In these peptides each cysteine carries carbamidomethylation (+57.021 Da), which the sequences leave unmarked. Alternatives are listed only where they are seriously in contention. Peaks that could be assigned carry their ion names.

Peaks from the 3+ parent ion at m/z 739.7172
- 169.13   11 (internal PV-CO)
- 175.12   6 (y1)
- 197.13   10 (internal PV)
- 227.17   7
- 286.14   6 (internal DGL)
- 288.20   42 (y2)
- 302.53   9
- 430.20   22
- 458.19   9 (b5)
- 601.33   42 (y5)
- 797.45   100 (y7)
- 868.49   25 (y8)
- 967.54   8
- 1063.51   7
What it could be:
* GDDGLVSAVTYTAVAPVPTDLR 90%
Modified residues: none; Share of listed intensity explained: 83%; Bonds covered: 6 of 21; Observed mass: 2216.130 Da; Order not shown by the fragments: G1-L5, V6-V14, P16-V17, P18-D20

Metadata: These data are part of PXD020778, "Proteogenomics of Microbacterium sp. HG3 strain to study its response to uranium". Taxon: Microbacterium sp. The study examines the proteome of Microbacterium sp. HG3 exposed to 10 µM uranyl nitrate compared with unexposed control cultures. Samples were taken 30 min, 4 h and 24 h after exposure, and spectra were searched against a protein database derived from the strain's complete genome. Conditions of this sample: strain: HG3. The sample was digested using trypsin. Measurements were performed with Q Exactive HF as the instrument.